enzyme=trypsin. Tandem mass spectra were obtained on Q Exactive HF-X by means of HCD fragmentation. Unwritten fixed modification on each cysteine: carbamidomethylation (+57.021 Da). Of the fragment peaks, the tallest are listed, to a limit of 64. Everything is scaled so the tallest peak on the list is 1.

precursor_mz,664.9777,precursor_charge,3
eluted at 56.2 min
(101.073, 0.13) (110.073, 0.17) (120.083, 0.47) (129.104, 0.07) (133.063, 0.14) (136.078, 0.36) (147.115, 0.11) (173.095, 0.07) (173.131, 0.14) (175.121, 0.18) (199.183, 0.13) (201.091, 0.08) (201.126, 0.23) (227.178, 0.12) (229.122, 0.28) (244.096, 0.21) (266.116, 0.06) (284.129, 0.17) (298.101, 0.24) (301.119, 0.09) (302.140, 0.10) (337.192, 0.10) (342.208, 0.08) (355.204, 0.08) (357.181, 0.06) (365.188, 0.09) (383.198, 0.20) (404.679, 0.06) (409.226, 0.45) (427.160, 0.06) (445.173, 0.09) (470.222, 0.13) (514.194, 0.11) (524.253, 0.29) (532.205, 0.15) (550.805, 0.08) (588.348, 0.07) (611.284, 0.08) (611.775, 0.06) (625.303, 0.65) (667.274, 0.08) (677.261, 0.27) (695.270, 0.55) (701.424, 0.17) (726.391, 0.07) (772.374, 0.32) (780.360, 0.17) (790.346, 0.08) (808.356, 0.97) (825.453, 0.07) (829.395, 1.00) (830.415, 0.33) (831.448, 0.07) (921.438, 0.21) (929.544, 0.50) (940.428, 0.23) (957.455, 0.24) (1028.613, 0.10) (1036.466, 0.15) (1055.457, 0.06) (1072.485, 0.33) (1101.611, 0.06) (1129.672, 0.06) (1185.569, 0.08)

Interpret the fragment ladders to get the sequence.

The uncharged mass of the precursor at m/z 664.9777 (3+) is 1991.911 Da.

y ions, from the C-terminus, starting at water plus a proton (19.018):
y1 175.121: +156.103 = R
y3 409.226: +234.105 = maybe A + Y, or F + S, or H + P; order not shown
y4 524.253: +115.027 = D
y5 625.303: +101.050 = T
y6 772.374: +147.071 = F
y7 829.395: +57.021 = G
y8 957.455: +128.060 = Q
y9 1072.485: +115.030 = D
y10 1185.569: +113.084 = L/I
End of the y ladder to MH+: 807.35 = a gap, not read here

b ladder, starting at 1.007 for a proton, read from the N-terminus:
b2 298.101: +297.094 = maybe C(+57.02) + H; order not shown
b3 445.173: +147.072 = F
b4 532.205: +87.032 = S
b5 695.270: +163.065 = Y
b6 808.356: +113.086 = L/I
b7 921.438: +113.082 = L/I
b8 1036.466: +115.028 = D

These steps get as far as {297.094}FSYLLDQGFTD{234.105}R, leaving the gaps open. Mass does not tell L from I, so L stands for either.

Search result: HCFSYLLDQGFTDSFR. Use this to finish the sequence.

Gap 297.094 -> HC(cam) (297.090)
Gap 234.105 -> SF (234.100)
Calculated mass 1991.884 Da; observed 1991.911 Da.

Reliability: firm, 99%
Interpreted peaks:
175.121 y1
409.226 y3
524.253 y4
625.303 y5
772.374 y6
829.395 y7
957.455 y8
1072.485 y9
1185.569 y10
298.101 b2
445.173 b3
532.205 b4
695.270 b5
808.356 b6
404.679 b6++
921.438 b7
1036.466 b8
611.284 b10++
940.428 y8-NH3
470.222 y8-H2O++
1055.457 y9-NH3
427.160 b3-H2O
514.194 b4-H2O
677.261 b5-H2O
790.346 b6-H2O
667.274 a5
780.360 a6
199.183 int LL-CO
201.126 int LD-CO
227.178 int LL
229.122 int LD
244.096 int DQ
301.119 int DQG
342.208 int LLD
357.181 int LDQ
101.073 immonium Q
110.073 immonium H
120.083 immonium F
136.078 immonium Y